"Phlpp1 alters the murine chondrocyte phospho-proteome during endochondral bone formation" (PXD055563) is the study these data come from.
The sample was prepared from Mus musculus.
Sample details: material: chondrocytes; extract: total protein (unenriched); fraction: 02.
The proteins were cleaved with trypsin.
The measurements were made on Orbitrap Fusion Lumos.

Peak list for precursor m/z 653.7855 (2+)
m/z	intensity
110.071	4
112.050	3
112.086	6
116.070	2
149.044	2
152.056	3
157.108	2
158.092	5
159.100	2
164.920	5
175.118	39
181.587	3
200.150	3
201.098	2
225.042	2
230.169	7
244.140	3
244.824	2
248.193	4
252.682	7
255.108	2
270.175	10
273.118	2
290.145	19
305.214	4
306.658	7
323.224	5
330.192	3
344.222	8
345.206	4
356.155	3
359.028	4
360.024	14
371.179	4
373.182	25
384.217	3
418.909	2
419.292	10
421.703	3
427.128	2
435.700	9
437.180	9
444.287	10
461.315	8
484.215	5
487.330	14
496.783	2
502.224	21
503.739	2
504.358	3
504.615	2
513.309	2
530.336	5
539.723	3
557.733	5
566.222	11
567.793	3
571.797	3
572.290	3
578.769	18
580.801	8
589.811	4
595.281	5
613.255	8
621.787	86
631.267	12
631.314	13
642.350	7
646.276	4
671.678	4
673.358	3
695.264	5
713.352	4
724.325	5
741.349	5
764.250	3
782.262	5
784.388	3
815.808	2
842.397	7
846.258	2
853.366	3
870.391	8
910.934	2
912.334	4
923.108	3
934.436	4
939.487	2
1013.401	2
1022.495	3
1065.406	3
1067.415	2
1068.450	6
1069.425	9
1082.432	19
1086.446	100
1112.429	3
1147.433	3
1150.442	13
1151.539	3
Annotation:
- 175.118: y1
- 290.145: y2
- 437.180: y3
- 566.222: y4
- 695.264: y5
- 846.258: y6
- 461.315: b1
- 741.349: b3
- 870.391: b4
- 435.700: b4^2
- 157.108: y1-18
- 158.092: y1-17
- 273.118: y2-17
- 373.182: y3-64
- 502.224: y4-64
- 631.267: y5-64
- 782.262: y6-64
- 595.281: b2-17
- 724.325: b3-17
- 853.366: b4-17
- 1068.450: b6-64
- 713.352: a3
- 842.397: a4
- 621.787: prec-64^2
- 112.086: Imm-R-17
- 305.214: intact tag
Candidates, best first:
1. (tmtpro)-RC(triox)EEM(ox)DR: 0.90
Elemental formula: C42[13C]7H84N14[15N]2O21S2
Calculated monoisotopic mass: 1305.5614 Da
Precursor error: -3.8 ppm
Bond coverage: 6 of 6
Source protein: V-type proton ATPase 116 kDa subunit a 1 (Atp6v0a1, Q9Z1G4)
Taxon: Mus musculus